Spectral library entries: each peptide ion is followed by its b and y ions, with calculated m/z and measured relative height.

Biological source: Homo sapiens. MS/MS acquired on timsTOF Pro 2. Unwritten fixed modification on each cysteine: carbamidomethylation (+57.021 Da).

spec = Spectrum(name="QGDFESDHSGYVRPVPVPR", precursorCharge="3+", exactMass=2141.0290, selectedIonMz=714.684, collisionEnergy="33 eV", MZ=[682.383, 739.897, 783.413, 837.879, 978.982, 1007.492], rel=[49, 100, 46, 20, 54, 41], ann=["y12^2+", "y13^2+", "y14^2+", "b15^2+", "y17^2+", "y18^2+"])

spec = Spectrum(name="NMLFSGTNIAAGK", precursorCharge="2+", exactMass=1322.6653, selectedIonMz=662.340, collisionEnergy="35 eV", MZ=[246.091, 275.171, 346.208, 359.175, 506.243, 573.336, 593.275, 650.297, 674.383, 731.405, 818.437, 965.505, 978.471, 1049.508, 1078.589], rel=[70, 84, 24, 97, 37, 42, 33, 17, 44, 47, 34, 71, 17, 47, 100], ann=["b2", "y3", "y4", "b3", "b4", "y6", "b5", "b6", "y7", "y8", "y9", "y10", "b9", "b10", "y11"])

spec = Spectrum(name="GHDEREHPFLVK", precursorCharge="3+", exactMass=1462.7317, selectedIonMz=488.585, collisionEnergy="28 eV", MZ=[359.265, 431.184, 479.710, 506.334, 553.244, 577.819, 603.386, 609.786, 635.333, 659.320, 724.301, 861.360], rel=[21, 54, 44, 51, 80, 56, 44, 63, 100, 51, 38, 33], ann=["y3", "b7^2+", "b8^2+", "y4", "b9^2+", "y9^2+", "y5", "b10^2+", "y10^2+", "b11^2+", "b6", "b7"])

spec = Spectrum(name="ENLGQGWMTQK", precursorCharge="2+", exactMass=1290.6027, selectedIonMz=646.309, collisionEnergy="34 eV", MZ=[244.093, 376.219, 507.260, 599.278, 693.339, 750.360, 878.419, 916.398, 935.440, 1048.524], rel=[46, 39, 66, 55, 37, 65, 48, 46, 100, 28], ann=["b2", "y3", "y4", "b6", "y5", "y6", "y7", "b8", "y8", "y9"])

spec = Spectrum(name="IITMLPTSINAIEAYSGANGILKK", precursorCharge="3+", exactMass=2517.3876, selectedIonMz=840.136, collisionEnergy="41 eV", MZ=[227.175, 328.223, 459.264, 501.376, 572.348, 743.477, 874.981, 887.531, 974.031, 1030.573, 1050.594, 1096.093, 1121.631, 1146.617, 1203.159, 1250.674, 1661.922], rel=[68, 77, 42, 64, 46, 49, 74, 69, 100, 83, 6, 84, 37, 6, 53, 30, 23], ann=["b2", "b3", "b4", "y4", "b5", "y7", "y17^2+", "y9", "y19^2+", "y20^2+", "y10", "y21^2+", "y11", "y22^2+", "y23^2+", "y12", "y16"])

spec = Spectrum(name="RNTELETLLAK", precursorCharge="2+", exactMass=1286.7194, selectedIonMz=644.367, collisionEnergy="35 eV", MZ=[331.234, 444.318, 501.242, 614.326, 743.368, 787.492, 844.416, 916.535, 957.500, 1070.584, 1131.626, 1141.621], rel=[37, 58, 39, 46, 22, 39, 51, 28, 31, 100, 40, 39], ann=["y3", "y4", "b4", "b5", "b6", "y7", "b7", "y8", "b8", "b9", "y10", "b10"])

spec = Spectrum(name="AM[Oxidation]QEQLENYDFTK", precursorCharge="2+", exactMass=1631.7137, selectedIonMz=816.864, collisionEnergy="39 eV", MZ=[395.229, 476.181, 510.256, 604.240, 673.319, 717.324, 787.362, 846.366, 916.405, 1029.489, 1123.472, 1157.547, 1286.590, 1414.649], rel=[35, 58, 93, 86, 61, 68, 65, 46, 89, 100, 54, 44, 31, 42], ann=["y3", "b4", "y4", "b5", "y5", "b6", "y6", "b7", "y7", "y8", "b9", "y9", "y10", "y11"])

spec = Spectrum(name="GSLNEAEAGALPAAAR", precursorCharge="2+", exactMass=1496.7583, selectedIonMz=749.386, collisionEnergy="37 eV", MZ=[485.283, 501.230, 598.367, 669.404, 701.310, 726.426, 797.463, 900.406, 926.505, 997.543], rel=[100, 75, 71, 72, 99, 38, 53, 38, 84, 36], ann=["y5", "b5", "y6", "y7", "b7", "y8", "y9", "b10", "y10", "y11"])

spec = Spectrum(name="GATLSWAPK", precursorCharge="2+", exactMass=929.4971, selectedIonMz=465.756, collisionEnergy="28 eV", MZ=[501.282, 588.314, 616.309, 687.346, 701.398, 784.399], rel=[40, 99, 100, 69, 84, 88], ann=["y4", "y5", "b6", "b7", "y6", "b8"])

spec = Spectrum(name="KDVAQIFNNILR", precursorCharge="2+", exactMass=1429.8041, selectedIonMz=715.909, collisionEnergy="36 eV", MZ=[343.198, 414.235, 515.330, 542.293, 629.373, 655.377, 776.441, 889.525, 1017.584, 1088.621, 1187.690, 1302.716], rel=[98, 51, 72, 41, 50, 67, 52, 62, 100, 40, 63, 93], ann=["b3", "b4", "y4", "b5", "y5", "b6", "y6", "y7", "y8", "y9", "y10", "y11"])

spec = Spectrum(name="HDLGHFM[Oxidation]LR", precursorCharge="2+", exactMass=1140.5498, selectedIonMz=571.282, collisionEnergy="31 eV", MZ=[366.177, 423.199, 560.258, 776.387, 889.471, 1004.498], rel=[64, 100, 39, 61, 22, 69], ann=["b3", "b4", "b5", "y6", "y7", "y8"])

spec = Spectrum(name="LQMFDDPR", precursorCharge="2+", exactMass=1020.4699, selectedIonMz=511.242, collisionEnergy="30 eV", MZ=[272.172, 502.226, 649.294, 750.313, 780.334], rel=[83, 66, 74, 100, 77], ann=["y2", "y4", "y5", "b6", "y6"])

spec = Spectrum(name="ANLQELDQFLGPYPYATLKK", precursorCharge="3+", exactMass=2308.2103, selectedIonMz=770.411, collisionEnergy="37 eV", MZ=[299.171, 489.340, 540.808, 560.377, 569.319, 669.357, 699.395, 723.440, 820.493, 877.480, 912.442, 942.001, 1006.030, 1059.510, 1062.572, 1080.609, 1137.630, 1172.595, 1397.783, 1525.841], rel=[57, 48, 7, 51, 53, 53, 97, 63, 77, 59, 56, 100, 77, 74, 39, 73, 62, 77, 23, 96], ann=["b3", "y4", "y9^2+", "y5", "y10^2+", "b6", "y12^2+", "y6", "y7", "y15^2+", "b8", "y16^2+", "y17^2+", "b9", "y18^2+", "y9", "y10", "b10", "y12", "y13"])

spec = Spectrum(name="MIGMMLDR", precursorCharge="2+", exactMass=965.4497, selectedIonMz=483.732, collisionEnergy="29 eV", MZ=[245.132, 302.153, 403.230, 433.194, 534.270, 665.311, 722.332, 835.416], rel=[19, 20, 40, 36, 27, 24, 100, 49], ann=["b2", "b3", "y3", "b4", "y4", "y5", "y6", "y7"])